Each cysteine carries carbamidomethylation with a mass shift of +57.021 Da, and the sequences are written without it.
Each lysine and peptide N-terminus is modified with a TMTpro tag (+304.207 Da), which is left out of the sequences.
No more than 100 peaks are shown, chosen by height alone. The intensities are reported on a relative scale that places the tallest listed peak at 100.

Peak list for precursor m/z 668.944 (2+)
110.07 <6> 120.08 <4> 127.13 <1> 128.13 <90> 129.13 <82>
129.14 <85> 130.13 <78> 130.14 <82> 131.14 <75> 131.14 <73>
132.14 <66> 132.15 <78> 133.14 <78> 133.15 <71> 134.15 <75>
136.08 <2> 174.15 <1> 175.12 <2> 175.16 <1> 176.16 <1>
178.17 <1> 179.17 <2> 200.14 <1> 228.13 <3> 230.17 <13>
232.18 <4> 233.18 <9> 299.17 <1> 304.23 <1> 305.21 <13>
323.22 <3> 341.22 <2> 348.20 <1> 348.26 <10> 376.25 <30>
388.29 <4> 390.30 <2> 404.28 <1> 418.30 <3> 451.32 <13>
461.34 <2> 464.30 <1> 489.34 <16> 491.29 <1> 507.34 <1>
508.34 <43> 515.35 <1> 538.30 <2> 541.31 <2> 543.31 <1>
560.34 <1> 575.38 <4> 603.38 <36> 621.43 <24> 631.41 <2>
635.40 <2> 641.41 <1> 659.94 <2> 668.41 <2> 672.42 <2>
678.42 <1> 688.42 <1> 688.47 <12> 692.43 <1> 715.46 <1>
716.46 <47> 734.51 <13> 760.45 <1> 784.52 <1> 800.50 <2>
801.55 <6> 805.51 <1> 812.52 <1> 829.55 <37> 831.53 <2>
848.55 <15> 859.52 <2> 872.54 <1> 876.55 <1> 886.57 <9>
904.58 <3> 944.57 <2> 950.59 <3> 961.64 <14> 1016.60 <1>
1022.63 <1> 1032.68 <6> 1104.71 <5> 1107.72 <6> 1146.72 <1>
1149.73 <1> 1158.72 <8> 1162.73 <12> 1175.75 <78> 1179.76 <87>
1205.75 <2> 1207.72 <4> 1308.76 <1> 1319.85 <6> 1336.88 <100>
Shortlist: {"ALNLIGK": 0.99}
Calculated monoisotopic mass: 1335.8735 Da; Share of listed intensity explained: 81%; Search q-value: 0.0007; Species: Rattus norvegicus; Measured neutral mass: 1335.873 Da; Order taken from the database: none
What each peak is: [(451.32, "y(1)"), (508.34, "y(2)"), (621.43, "y(3)"), (734.51, "y(4)"), (848.55, "y(5)"), (961.64, "y(6)"), (376.25, "b(1)"), (489.34, "b(2)"), (603.38, "b(3)"), (716.46, "b(4)"), (829.55, "b(5)"), (886.57, "b(6)"), (831.53, "y(5)-NH3"), (812.52, "b(5)-NH3"), (348.26, "a(1)"), (461.34, "a(2)"), (575.38, "a(3)"), (688.47, "a(4)"), (801.55, "a(5)"), (659.94, "parent-H2O^2"), (1336.88, "parent"), (200.14, "internal LN-CO"), (228.13, "internal LN"), (341.22, "internal LNL"), (305.21, "tag ion"), (127.13, "reporter"), (128.13, "reporter"), (129.13, "reporter"), (129.14, "reporter"), (130.13, "reporter"), (130.14, "reporter"), (131.14, "reporter"), (131.14, "reporter"), (132.14, "reporter"), (132.15, "reporter"), (133.14, "reporter"), (133.15, "reporter"), (134.15, "reporter")]

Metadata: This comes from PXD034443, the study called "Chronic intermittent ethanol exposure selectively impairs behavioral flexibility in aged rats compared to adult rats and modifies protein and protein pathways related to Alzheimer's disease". Origin (species): Rattus norvegicus. Conditions of this sample: material: hippocampus; time: aged (70 weeks old at start); tmt mix: ethanol gavage and water gavage rats; fraction: 22. Cleavage enzyme: trypsin. Data were collected on Q Exactive HF.